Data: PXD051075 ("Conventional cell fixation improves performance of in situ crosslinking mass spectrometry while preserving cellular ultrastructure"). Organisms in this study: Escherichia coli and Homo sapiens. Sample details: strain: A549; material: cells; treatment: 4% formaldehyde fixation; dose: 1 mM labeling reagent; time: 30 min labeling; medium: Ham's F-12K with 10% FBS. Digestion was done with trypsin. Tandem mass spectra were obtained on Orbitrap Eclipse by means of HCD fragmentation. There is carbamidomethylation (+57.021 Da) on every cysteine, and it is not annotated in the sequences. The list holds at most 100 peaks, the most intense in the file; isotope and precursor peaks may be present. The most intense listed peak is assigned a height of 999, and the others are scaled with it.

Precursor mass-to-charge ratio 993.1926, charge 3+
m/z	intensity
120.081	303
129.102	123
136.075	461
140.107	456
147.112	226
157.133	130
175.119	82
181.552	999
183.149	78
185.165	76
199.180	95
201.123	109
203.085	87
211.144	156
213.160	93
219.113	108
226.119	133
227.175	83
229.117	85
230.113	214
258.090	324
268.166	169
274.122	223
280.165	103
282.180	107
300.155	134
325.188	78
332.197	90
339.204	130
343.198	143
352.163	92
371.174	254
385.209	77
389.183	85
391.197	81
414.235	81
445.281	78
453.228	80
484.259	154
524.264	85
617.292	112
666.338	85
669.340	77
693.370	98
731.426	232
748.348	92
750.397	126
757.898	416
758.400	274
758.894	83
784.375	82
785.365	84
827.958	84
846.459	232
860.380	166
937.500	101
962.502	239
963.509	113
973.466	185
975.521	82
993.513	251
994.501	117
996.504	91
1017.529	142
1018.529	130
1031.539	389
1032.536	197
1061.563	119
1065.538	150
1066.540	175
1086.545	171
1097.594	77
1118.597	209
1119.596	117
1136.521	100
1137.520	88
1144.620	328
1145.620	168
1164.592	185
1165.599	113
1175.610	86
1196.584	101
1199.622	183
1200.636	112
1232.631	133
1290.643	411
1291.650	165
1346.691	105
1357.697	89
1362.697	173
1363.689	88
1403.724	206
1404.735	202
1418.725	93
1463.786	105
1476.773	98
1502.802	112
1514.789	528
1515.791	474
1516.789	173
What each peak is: 129.10 y1-H2O; 136.08 Imm-Y; 147.11 y1; 199.18 a2; 227.18 b2; 693.37 y13-H2O++; 937.50 y17-H2O++; 962.50 y8; 963.51 y8 isotope; 1061.56 y9; 1086.55 b9; 1118.60 y10; 1119.60 y10 isotope; 1175.61 y11; 1199.62 b10; 1290.64 y12; 1291.65 y12 isotope; 1362.70 b11; 1363.69 b11 isotope; 1403.72 y13; 1404.74 y13 isotope; 1502.80 y14
Matches:
#1 LLPQYLDQDLYIVIN[+0.9840]GGVEETTELLK, probability 90%
Mods: deamidation on N15
Elemental formula: C136H217N29O45
Precursor mass error: -0.8 ppm
Intensity explained: 23%
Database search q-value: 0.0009
From protein: Aldehyde dehydrogenase family 3 member A2 (ALDH3A2, P51648)
Position in protein: 150-175
Measured neutral mass: 2976.556 Da
Stretches of unproven order: P3-D9, E19-L25